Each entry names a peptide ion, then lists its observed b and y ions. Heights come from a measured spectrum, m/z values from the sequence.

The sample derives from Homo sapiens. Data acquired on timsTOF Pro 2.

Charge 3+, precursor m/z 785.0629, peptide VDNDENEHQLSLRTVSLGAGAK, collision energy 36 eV
{218.15, 69} "y2"
{275.17, 106} "y3"
{329.15, 173} "b3"
{403.23, 99} "y5"
{444.17, 328} "b4"
{480.29, 97} "y10^2"
{516.31, 184} "y6"
{536.83, 231} "y11^2"
{541.21, 151} "b9^2"
{573.22, 166} "b5"
{580.34, 359} "y12^2"
{603.35, 153} "y7"
{636.89, 254} "y13^2"
{641.27, 180} "b11^2"
{687.26, 171} "b6"
{700.91, 442} "y14^2"
{702.41, 128} "y8"
{769.44, 999} "y15^2"
{775.86, 151} "b13^2"
{803.46, 133} "y9"
{816.30, 105} "b7"
{826.39, 43} "b14^2"
{833.97, 465} "y16^2"
{875.92, 234} "b15^2"
{890.99, 458} "y17^2"
{919.44, 121} "b16^2"
{953.36, 245} "b8"
{955.51, 380} "y18^2"
{959.56, 88} "y10"
{975.98, 144} "b17^2"
{1004.49, 146} "b18^2"
{1013.02, 370} "y19^2"
{1040.01, 115} "b19^2"
{1068.52, 112} "b20^2"
{1070.04, 128} "y20^2"
{1072.65, 110} "y11"
{1081.42, 168} "b9"
{1104.04, 312} "b21^2"
{1127.56, 112} "y21^2"
{1159.68, 225} "y12"
{1194.50, 269} "b10"
{1272.76, 133} "y13"
{1281.53, 141} "b11"
{1400.82, 85} "y14"

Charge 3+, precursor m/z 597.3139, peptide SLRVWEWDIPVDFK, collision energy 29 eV
{294.18, 103} "y2"
{303.17, 184} "y5^2"
{321.69, 134} "b5^2"
{359.71, 145} "y6^2"
{409.21, 196} "y3"
{417.22, 155} "y7^2"
{456.29, 120} "b4"
{479.25, 406} "b7^2"
{508.28, 162} "y4"
{536.76, 367} "b8^2"
{593.31, 100} "b9^2"
{605.33, 999} "y5"
{641.83, 159} "b10^2"
{642.37, 237} "b5"
{717.36, 259} "y11^2"
{718.41, 157} "y6"
{771.41, 357} "b6"
{833.44, 272} "y7"
{957.49, 85} "b7"
{1019.52, 150} "y8"
{1072.52, 384} "b8"
{1148.56, 96} "y9"
{1185.61, 81} "b9"

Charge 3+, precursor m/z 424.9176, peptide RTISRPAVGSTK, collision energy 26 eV
{307.69, 955} "b5^2"
{391.74, 942} "b7^2"
{392.21, 471} "y4"
{441.27, 754} "b8^2"
{458.27, 534} "b4"
{469.78, 327} "b9^2"
{491.28, 760} "y5"
{513.30, 421} "b10^2"
{558.82, 999} "y11^2"
{563.82, 478} "b11^2"
{614.37, 358} "b5"
{659.37, 867} "y7"

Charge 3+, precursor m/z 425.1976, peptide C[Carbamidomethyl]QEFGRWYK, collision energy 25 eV
{326.68, 91} "y4^2"
{355.19, 999} "y5^2"
{418.14, 284} "b3"
{428.73, 367} "y6^2"
{482.71, 204} "b7^2"
{493.25, 450} "y7^2"
{496.26, 254} "y3"
{557.28, 405} "y8^2"
{652.36, 534} "y4"
{709.38, 454} "y5"
{778.33, 208} "b6"
{856.45, 424} "y6"
{985.49, 227} "y7"

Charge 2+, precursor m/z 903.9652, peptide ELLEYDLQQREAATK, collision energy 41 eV
{248.16, 999} "y2"
{319.20, 710} "y3"
{675.38, 905} "y6"
{803.44, 523} "y7"
{876.43, 437} "b7"
{931.50, 656} "y8"
{1044.58, 172} "y9"
{1159.61, 788} "y10"
{1322.67, 429} "y11"

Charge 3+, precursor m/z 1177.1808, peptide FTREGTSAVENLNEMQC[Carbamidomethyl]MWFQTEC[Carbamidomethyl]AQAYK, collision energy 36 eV
{381.21, 999} "y3"
{509.27, 310} "y4"
{869.38, 351} "y7"
{949.47, 830} "b9"
{970.43, 196} "y8"
{1078.52, 351} "b10"
{1098.49, 277} "y9"
{1216.53, 378} "b20^2"
{1245.56, 324} "y10"

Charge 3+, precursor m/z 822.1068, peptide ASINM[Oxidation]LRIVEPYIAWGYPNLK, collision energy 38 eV
{386.20, 239} "b4"
{401.72, 611} "b7^2"
{458.26, 465} "b8^2"
{471.29, 999} "y4"
{507.79, 577} "b9^2"
{533.24, 397} "b5"
{572.31, 572} "b10^2"
{620.84, 320} "b11^2"
{634.36, 299} "y5"
{661.35, 418} "y11^2"
{691.38, 623} "y6"
{702.37, 282} "b12^2"
{758.91, 482} "b13^2"
{794.43, 487} "b14^2"
{802.42, 256} "b7"
{877.46, 653} "y7"
{910.00, 333} "y15^2"
{915.51, 410} "b8"
{915.98, 448} "b16^2"
{948.49, 965} "y8"
{966.54, 196} "y16^2"
{997.51, 418} "b17^2"
{1014.58, 410} "b9"
{1061.58, 90} "y9"
{1097.08, 406} "y18^2"
{1143.62, 213} "b10"
{1224.64, 440} "y10"
{1321.69, 410} "y11"
{1403.74, 94} "b12"
{1450.74, 303} "y12"
{1587.86, 359} "b14"

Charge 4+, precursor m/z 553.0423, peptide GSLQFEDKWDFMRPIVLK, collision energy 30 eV
{258.14, 918} "b3"
{260.20, 380} "y2"
{428.78, 629} "y7^2"
{502.31, 999} "y8^2"
{652.86, 522} "y10^2"
{725.50, 431} "y6"
{774.42, 588} "y12^2"
{838.95, 487} "y13^2"
{912.48, 431} "y14^2"
{1304.72, 411} "y10"

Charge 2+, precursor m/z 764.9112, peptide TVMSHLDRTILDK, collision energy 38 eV
{262.14, 64} "y2"
{375.22, 611} "y3"
{556.25, 305} "b5"
{669.34, 471} "b6"
{745.46, 623} "y6"
{784.37, 566} "b7"
{860.48, 420} "y7"
{973.57, 337} "y8"
{1110.63, 274} "y9"
{1154.60, 312} "b10"
{1197.66, 204} "y10"
{1267.68, 223} "b11"
{1328.70, 999} "y11"
{1382.71, 299} "b12"